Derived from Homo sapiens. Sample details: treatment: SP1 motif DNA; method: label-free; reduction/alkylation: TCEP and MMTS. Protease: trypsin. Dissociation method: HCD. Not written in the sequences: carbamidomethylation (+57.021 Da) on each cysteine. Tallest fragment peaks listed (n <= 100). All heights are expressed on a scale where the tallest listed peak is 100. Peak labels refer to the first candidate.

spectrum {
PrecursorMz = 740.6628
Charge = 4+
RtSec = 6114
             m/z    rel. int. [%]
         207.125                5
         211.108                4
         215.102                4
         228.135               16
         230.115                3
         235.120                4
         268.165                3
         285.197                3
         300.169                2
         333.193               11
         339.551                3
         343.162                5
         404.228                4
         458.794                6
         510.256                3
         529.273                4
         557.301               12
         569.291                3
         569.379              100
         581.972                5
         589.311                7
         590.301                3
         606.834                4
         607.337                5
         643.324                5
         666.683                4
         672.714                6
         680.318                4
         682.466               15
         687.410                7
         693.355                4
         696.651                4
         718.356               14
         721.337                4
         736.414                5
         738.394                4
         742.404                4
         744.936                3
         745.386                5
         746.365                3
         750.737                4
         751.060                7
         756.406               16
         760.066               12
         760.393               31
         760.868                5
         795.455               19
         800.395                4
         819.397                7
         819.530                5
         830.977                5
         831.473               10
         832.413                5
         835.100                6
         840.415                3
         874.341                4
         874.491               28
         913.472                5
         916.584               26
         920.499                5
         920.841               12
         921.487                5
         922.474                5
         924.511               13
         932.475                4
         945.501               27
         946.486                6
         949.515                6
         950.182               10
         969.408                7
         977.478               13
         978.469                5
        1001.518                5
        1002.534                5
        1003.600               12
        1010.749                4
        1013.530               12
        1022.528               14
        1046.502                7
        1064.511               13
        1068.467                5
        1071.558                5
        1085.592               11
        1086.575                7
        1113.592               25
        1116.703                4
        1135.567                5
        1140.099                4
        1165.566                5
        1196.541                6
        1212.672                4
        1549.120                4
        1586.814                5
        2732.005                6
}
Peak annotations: 569.379 y5, 285.197 y5(2+), 682.466 y6, 819.530 y7, 916.584 y8, 458.794 y8(2+), 1003.600 y9, 1116.703 y10, 687.410 y12(2+), 795.455 y14(2+), 830.977 y15(2+), 874.491 y16(2+), 920.499 y25(3+), 949.515 y26(3+), 945.501 b8, 1113.592 b10, 557.301 b10(2+), 1212.672 b11, 606.834 b11(2+), 1586.814 b15, 922.474 b17(2+), 1022.528 b19(2+), 760.066 b21(3+), 913.472 b17-H2O(2+), 1013.530 b19-H2O(2+), 1085.592 a10, 736.414 prec-NH3(4+), 207.125 int PH-CO, 235.120 int PH, 268.165 int PAV, 607.337 b11(2+)+i, 760.393 b21(3+)+i, 920.841 y25(3+)+i
Candidate sequences:
1) LSAFRPWSPAVSASEKELSPHLPALIR - 0.99
Modifications: none
Elemental formula: C136H215N37O37
Precursor error: +4.8 ppm
Share of listed intensity explained: 55%
Protein's organism: Homo sapiens
Measured neutral mass: 2958.622 Da